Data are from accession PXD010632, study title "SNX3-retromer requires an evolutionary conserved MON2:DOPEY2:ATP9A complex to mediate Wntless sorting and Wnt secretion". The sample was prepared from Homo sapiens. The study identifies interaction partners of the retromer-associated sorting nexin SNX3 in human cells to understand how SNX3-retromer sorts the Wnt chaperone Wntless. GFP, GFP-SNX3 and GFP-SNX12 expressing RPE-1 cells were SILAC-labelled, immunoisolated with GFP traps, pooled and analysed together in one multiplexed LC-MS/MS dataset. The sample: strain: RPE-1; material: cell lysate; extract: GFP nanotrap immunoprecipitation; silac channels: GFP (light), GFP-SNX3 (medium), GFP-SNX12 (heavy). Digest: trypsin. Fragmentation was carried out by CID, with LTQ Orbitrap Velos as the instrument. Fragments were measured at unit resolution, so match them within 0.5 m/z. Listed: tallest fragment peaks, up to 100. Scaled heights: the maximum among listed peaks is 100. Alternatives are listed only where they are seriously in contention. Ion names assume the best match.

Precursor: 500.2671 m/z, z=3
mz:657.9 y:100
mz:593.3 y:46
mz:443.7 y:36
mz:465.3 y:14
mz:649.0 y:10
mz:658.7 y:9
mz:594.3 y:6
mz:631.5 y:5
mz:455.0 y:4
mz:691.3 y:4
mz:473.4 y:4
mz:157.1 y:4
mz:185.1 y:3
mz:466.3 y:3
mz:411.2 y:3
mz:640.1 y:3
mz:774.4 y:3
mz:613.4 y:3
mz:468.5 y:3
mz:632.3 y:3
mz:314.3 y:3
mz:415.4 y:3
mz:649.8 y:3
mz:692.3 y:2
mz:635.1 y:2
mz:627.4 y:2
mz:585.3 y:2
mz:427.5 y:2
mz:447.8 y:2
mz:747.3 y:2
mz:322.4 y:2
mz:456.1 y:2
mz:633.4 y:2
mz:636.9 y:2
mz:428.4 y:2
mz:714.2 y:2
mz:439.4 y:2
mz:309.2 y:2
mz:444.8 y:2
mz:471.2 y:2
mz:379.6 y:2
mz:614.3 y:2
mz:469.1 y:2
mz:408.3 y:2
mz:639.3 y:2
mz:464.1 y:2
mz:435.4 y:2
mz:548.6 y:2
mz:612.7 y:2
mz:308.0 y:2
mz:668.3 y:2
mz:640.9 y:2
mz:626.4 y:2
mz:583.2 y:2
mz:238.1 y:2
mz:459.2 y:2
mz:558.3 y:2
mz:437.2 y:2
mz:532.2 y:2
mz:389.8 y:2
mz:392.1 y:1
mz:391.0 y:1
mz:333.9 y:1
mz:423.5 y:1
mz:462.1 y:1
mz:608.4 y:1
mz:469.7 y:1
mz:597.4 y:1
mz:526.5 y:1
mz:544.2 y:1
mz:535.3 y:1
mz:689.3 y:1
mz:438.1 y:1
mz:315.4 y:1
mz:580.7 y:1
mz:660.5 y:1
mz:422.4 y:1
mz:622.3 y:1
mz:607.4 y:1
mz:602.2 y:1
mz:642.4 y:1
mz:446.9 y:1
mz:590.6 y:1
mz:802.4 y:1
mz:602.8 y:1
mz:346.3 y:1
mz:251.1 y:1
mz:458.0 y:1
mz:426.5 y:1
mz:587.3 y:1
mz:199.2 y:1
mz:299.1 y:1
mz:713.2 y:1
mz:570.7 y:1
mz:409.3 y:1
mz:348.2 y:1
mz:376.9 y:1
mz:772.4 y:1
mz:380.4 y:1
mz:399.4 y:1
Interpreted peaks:
157.1,a_2
185.1,b_2
314.3,b_3
415.4,y_7^2
443.7,y_8^2
593.3,y_10^2
613.4,b_5
631.5,b_11^2
649.0,y_11-H2O^2
657.9,y_11^2
Top candidate: ALEWLGADR[Label:13C(6)]NEGR[Label:13C(6)] 0.98
Formula: C51[13C]12H99N21O21; Precursor mass error: +4.5 ppm; Explained intensity: 53%; Bond coverage: 5 of 12; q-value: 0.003; Source protein: Serine/threonine-protein kinase mTOR (MTOR, P42345); Species: Homo sapiens; Neutral mass: 1497.779 Da